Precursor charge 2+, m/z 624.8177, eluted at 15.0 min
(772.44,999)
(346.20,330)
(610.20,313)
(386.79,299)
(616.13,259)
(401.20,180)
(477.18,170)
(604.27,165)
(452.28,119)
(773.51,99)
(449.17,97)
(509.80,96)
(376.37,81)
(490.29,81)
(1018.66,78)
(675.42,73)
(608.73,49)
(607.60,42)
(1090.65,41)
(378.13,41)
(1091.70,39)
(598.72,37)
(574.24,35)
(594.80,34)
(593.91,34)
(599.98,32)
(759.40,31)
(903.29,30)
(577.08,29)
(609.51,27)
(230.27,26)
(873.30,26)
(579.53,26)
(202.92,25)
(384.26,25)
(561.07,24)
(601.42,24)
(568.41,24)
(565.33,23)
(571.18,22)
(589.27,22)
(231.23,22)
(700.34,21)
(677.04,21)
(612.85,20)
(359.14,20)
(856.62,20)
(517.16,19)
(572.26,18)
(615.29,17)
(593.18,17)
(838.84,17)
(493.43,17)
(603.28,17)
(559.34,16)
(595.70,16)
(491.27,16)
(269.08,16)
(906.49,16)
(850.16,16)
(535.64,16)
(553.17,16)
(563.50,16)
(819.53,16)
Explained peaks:
346.20 b3
376.37 y1
386.79 y5 2+
449.17 a4
452.28 y6 2+
477.18 b4
490.29 y2
491.27 y2 iso1
509.80 y7 2+
574.24 b5
604.27 y3
616.13 parent-H2O 2+
675.42 y4
759.40 b7
772.44 y5
773.51 y5 iso1
873.30 b8
1018.66 y7
Putative peptide: MVDMPANNK[+229.1629]
Certainty: almost certain, 99%
Molecular formula: C49[13C]4H90N13[15N]O16S2
Precursor mass error: +0.3 ppm
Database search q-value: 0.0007
Observed mass: 1247.621 Da
Residues the ladder does not order: M1-V2

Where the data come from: The study's record names Homo sapiens and Mus musculus. Experimental condition: material: sorted blood reticulocytes; method: TMT multiplexed, SPS-MS3 with FAIMS; fraction: BPRP fraction 10. The peptides come from proteins digested with trypsin. Fragmentation was done with CID. Low-resolution MS/MS; allow 0.5 m/z on fragment masses.